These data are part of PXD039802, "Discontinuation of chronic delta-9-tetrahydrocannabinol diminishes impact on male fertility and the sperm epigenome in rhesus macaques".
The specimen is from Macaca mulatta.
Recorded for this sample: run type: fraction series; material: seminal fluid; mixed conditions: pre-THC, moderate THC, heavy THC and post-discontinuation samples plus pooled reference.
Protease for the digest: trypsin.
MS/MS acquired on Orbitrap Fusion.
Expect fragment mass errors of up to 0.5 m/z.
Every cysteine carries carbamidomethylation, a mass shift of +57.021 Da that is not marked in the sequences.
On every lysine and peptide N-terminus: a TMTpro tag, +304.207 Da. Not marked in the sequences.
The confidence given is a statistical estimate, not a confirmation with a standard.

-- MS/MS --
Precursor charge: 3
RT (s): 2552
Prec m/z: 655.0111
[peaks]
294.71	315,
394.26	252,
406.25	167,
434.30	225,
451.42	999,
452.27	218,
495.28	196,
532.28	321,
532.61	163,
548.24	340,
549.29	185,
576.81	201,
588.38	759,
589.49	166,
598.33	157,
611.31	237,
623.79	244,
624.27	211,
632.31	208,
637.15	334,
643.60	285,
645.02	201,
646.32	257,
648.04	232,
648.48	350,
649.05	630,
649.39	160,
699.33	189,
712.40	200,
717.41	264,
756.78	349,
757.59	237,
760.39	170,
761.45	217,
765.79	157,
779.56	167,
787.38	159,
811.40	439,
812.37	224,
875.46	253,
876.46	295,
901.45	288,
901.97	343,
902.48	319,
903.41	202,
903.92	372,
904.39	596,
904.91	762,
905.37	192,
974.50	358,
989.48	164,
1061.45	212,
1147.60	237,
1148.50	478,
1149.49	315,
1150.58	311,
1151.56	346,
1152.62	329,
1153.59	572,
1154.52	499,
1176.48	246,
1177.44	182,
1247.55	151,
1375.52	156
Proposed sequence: SQQYYSN[+0.9840]AQHK, probability 0.98
Formula: C74[13C]14H133N19[15N]4O27 | Monoisotopic mass: 1962.0092 Da | Share of listed intensity explained: 41% | Bond coverage: 8 of 10 | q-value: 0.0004 | Neutral mass: 1962.011 Da
Marked peaks: y1 at 451.42; y2 at 588.38; prec-H2O+++ at 649.05; b4 at 811.40; b5 at 974.50; b3 at 648.48; b10++ at 756.78; y5 at 902.48; y2++ at 294.71; y4++ at 394.26; b7 at 1176.48; y1-NH3 at 434.30; b4 isotope at 812.37; y1 isotope at 452.27; b6 at 1061.45; b8++ at 624.27; y5 isotope at 903.41; y7++ at 576.81; y6++ at 495.28; b7 isotope at 1177.44; b4++ at 406.25; y2 isotope at 589.49; y6 at 989.48; y4 at 787.38; b9 at 1375.52; b8 at 1247.55